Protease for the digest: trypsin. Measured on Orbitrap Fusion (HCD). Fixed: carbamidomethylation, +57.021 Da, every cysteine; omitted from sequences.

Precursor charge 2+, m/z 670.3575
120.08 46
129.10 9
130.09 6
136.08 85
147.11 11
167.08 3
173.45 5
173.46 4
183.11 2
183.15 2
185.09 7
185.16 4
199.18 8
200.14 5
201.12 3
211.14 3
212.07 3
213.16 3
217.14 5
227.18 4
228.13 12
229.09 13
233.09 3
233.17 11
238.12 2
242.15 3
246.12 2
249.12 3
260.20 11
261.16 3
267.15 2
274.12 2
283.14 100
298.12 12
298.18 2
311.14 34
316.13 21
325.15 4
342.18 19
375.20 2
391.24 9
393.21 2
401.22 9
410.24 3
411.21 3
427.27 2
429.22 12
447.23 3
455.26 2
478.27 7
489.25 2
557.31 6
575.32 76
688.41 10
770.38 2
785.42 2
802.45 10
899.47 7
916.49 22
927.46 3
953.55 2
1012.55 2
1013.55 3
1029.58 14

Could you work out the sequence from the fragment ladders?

The precursor has m/z 670.3575 and charge 2+, which gives a neutral mass of 1338.700 Da.

We read the y series from the C-terminus, starting from water plus a proton (19.018):
y1 147.11: +128.09 = K
y2 260.20: +113.09 = L/I
y3 391.24: +131.04 = M
y4 478.27: +87.03 = S
y5 575.32: +97.05 = P
y6 688.41: +113.09 = L/I
y7 802.45: +114.04 = N
y8 916.49: +114.04 = N
y9 1029.58: +113.09 = L/I
Gap from the last y ion to MH+: 310.13 = maybe F + Y; order not shown

Partial sequence: [310.13]LNNLPSMLK. I and L are not distinguished.

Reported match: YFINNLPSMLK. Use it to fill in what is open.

YF accounts for the 310.13 gap (calc. 310.132).
The whole peptide comes to 1338.701 Da, against 1338.700 measured.

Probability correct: 0.99
Ions assigned:
* 147.11 = y1
* 260.20 = y2
* 391.24 = y3
* 478.27 = y4
* 575.32 = y5
* 688.41 = y6
* 802.45 = y7
* 916.49 = y8
* 1029.58 = y9
* 311.14 = b2
* 129.10 = y1-H2O
* 130.09 = y1-NH3
* 557.31 = y5-H2O
* 785.42 = y7-NH3
* 393.21 = y7-NH3++
* 899.47 = y8-NH3
* 1012.55 = y9-NH3
* 283.14 = a2
* 167.08 = internal PS-H2O
* 183.15 = internal LP-CO
* 185.09 = internal PS
* 200.14 = internal IN-CO
* 211.14 = internal LP
* 228.13 = internal IN
* 229.09 = internal NN
* 233.17 = internal FI-CO
* 261.16 = internal FI
* 298.12 = internal PSM-H2O
* 298.18 = internal LPS
* 316.13 = internal PSM
* 342.18 = internal INN
* 375.20 = internal FIN
* 429.22 = internal LPSM
* 455.26 = internal INNL
* 489.25 = internal FINN
* 120.08 = imm. F
* 136.08 = imm. Y
* 1013.55 = y9-NH3 isotope